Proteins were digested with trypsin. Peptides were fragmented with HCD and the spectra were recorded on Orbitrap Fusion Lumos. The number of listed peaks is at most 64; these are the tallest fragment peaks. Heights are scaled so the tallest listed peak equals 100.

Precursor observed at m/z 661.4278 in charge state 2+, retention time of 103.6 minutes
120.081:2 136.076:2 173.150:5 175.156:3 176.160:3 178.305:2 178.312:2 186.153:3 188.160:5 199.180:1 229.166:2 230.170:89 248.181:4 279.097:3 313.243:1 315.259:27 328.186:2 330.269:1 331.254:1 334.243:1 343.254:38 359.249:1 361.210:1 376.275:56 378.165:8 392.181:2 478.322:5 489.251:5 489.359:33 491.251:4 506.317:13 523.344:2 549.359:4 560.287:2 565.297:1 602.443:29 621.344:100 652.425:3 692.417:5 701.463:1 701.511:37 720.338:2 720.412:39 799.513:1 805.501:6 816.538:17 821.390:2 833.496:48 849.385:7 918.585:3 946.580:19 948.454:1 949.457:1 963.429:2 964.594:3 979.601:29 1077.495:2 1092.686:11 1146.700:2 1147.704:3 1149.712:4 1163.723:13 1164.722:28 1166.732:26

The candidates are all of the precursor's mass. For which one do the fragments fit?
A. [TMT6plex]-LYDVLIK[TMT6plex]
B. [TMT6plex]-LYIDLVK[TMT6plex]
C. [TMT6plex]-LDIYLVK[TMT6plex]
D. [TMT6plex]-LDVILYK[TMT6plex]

Choose A, [TMT6plex]-LYDVLIK[TMT6plex]. Counting the matched b and y ions gives 12 for A, 6 for B, 4 for C and 5 for D.

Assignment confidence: high
Fragment annotation: 621.344 b3+, 230.170 whole tag, 376.275 y1+, 833.496 b5+, 720.412 b4+, 343.254 b1+, 701.511 y4+, 489.359 y2+, 979.601 y6+, 602.443 y3+, 315.259 a1+, 946.580 b6+, 816.538 y5+, 506.317 b2+, 378.165 int(YDV), 805.501 a5+, 692.417 a4+, 478.322 a2+, 491.251 int(YDVL), 279.097 int(YD), 652.425 prec-H2O++, 918.585 a6+, 136.076 Imm-Y, 328.186 int(DVL), 799.513 y5-NH3+, 359.249 y1-NH3+